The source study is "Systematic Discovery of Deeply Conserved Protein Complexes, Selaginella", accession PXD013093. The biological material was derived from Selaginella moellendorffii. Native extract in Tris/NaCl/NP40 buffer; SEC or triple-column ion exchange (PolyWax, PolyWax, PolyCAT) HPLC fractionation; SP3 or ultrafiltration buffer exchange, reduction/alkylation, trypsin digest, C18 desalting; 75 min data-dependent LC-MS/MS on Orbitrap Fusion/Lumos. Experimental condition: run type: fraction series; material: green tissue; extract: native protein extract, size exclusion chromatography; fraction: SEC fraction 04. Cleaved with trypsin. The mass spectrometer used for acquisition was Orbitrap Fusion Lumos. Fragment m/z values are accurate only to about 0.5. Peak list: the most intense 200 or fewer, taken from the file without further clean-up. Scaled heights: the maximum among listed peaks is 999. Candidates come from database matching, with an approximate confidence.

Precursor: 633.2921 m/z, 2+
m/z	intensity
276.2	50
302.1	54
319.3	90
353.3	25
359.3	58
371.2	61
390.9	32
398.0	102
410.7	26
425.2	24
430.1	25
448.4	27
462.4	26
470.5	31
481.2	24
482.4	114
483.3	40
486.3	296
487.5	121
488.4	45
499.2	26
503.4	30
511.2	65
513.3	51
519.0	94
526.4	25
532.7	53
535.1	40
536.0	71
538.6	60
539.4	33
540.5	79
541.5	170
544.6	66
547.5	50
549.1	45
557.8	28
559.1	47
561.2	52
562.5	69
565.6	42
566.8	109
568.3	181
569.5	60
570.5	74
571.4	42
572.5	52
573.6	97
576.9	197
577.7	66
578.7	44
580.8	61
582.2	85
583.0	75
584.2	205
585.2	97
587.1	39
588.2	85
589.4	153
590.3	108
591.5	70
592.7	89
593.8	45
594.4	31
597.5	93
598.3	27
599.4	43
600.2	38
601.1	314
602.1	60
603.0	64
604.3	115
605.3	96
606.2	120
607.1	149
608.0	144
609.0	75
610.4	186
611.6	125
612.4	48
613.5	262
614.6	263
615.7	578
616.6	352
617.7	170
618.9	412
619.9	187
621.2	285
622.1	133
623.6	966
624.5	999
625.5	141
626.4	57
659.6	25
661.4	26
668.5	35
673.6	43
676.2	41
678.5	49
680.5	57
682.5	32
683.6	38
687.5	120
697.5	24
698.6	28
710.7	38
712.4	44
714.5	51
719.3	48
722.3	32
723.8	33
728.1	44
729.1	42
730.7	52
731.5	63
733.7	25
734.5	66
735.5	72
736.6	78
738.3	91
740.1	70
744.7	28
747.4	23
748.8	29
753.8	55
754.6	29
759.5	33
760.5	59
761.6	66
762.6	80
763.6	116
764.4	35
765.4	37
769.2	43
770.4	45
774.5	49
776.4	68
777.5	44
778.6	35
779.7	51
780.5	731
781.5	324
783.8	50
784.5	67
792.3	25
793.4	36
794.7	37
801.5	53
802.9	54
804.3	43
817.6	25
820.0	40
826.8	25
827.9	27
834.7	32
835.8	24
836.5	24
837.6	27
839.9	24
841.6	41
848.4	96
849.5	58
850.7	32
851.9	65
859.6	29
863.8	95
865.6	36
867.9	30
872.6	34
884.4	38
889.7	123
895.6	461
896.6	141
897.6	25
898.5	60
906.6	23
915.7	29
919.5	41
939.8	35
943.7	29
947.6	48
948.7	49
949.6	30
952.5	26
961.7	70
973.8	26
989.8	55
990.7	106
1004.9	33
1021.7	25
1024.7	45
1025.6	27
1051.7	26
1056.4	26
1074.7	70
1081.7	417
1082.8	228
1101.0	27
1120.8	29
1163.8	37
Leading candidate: LAGEDPNSYGSR - 99%
Cleavages seen: 7 of 11; Order not shown by the fragments: G3-E4, P6-N7, G10-R12
Annotated peaks:
624.5 precursor-H2O++
780.5 y7
895.6 y8
1081.7 y10
781.5 y7 isotope
486.3 b5
1082.8 y10 isotope
576.9 y11++
541.5 y10++
896.6 y8 isotope
487.5 b5 isotope
482.4 y4
319.3 y3
762.6 y7-H2O
784.5 b8
947.6 b9
483.3 y4 isotope
353.3 b4-H2O
697.5 b7